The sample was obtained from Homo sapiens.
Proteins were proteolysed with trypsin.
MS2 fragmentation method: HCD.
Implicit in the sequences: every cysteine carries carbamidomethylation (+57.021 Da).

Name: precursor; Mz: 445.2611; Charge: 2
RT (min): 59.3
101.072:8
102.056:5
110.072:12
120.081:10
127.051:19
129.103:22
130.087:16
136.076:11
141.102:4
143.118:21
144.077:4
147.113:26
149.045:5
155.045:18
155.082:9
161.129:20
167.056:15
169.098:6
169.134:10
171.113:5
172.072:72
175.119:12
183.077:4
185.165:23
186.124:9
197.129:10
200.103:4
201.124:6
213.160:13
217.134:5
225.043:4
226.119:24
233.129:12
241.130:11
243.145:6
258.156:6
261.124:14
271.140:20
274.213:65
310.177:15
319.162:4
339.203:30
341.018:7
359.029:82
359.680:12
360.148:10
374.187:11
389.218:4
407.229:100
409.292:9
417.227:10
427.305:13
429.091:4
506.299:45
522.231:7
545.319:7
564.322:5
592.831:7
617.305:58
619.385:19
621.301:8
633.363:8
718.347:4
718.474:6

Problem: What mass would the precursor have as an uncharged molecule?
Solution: With 1.00728 as the proton mass, (m/z − 1.00728) × 2 = 888.508 Da.

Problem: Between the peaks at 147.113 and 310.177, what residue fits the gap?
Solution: That is a gap of 163.064, so it matches tyrosine (Y) (residue mass 163.063).

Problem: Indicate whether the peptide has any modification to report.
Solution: No, there is none to report.

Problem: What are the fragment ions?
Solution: y1-H2O = 129.10, y1-NH3 = 130.09, imm. Y = 136.08, a2 = 144.08, y1 = 147.11, b2-NH3 = 155.05, b2 = 172.07, a3 = 243.15, b3 = 271.14, y2 = 310.18, y3-H2O = 389.22, y3 = 407.23, y4 = 506.30, y5 = 619.39

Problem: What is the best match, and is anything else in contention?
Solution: GNVIVPYK
Probability correct: 0.99
Not ruled out: none

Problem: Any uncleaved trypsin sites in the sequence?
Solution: Zero.